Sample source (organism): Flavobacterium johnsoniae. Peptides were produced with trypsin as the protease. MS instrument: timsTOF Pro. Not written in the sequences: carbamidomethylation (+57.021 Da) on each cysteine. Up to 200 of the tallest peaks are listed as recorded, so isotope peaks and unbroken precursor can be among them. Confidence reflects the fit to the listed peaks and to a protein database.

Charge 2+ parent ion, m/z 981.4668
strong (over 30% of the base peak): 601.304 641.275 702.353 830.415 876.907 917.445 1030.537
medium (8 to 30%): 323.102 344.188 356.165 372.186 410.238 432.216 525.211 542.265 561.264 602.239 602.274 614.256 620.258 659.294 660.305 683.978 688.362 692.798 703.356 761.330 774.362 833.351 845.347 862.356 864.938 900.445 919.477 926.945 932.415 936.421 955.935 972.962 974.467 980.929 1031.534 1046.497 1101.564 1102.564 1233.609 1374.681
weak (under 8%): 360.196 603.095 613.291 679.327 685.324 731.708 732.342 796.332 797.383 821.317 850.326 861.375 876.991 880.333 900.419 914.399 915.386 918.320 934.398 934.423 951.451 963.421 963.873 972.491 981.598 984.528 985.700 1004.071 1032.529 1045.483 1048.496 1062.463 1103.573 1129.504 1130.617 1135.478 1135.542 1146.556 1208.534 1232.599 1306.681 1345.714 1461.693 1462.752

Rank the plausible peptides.
TNGVESAAMAISQTPGSNAR (almost certain, 99%)

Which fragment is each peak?
601.304: y6 | 917.445: y9 | 1030.537: y10 | 830.415: y8 | 641.275: b7-H2O | 702.353: y7 | 703.356: y7 isotope | 972.962: parent-NH3++ | 372.186: b4 | 1031.534: y10 isotope | 932.415: b10 | 659.294: b7 | 1374.681: y14 | 1101.564: y11 | 685.324: y7-NH3 | 1032.529: y10 2nd isotope | 1045.483: b11 | 1461.693: y15 | 1232.599: y12 | 914.399: b10-H2O | 360.196: y3 | 900.419: y9-NH3 | 679.327: y14-NH3++ | 915.386: b10-NH3 | 861.375: b9

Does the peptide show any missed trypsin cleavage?
Missed cleavages: none.

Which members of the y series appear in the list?
y3, y6, y7, y8, y9, y10, y11, y12, y14 and y15.

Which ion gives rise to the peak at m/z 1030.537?
The annotation at m/z 1030.537 is y10, which stands for the last 10 residues (ISQTPGSNAR), charge 1+.

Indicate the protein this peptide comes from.
Transporter, hydrophobe/amphiphile efflux-1 (HAE1) family (Fjoh_4131, A5FCD3), residues 279 to 298.